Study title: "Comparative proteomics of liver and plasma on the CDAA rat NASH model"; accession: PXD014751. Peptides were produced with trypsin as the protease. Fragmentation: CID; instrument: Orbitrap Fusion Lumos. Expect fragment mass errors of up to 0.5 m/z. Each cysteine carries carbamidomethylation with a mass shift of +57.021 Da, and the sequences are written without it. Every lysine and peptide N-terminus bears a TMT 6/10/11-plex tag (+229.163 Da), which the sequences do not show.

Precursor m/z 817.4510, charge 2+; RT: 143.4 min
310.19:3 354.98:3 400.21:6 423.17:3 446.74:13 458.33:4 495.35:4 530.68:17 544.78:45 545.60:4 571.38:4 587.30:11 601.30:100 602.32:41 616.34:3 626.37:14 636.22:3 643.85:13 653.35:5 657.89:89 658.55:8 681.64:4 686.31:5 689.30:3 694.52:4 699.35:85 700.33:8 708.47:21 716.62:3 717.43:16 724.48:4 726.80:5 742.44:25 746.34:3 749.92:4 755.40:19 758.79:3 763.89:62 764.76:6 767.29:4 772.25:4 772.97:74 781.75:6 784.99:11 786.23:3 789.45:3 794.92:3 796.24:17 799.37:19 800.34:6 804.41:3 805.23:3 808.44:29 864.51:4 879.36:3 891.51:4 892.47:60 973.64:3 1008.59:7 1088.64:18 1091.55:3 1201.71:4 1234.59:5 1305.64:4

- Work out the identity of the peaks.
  [(400.21, "b2"), (446.74, "b6++"), (544.78, "b8++"), (601.30, "b9++"), (626.37, "b4"), (653.35, "y12++"), (657.89, "b10++"), (708.47, "b11++"), (724.48, "y7-H2O"), (742.44, "y7"), (755.40, "b5"), (772.97, "b12++"), (808.44, "parent-H2O++"), (864.51, "a6"), (892.47, "b6"), (1008.59, "y9"), (1088.64, "b8"), (1201.71, "b9"), (1234.59, "y11"), (1305.64, "y12")]

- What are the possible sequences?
  VAPEEHPVLLTEA (99%)

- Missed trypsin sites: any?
  Missed cleavages: none.

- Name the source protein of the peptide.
  Actin, cytoplasmic 2 (Actg1, P63259), residues 96 to 108 (not unique: other genes encoding it, 6).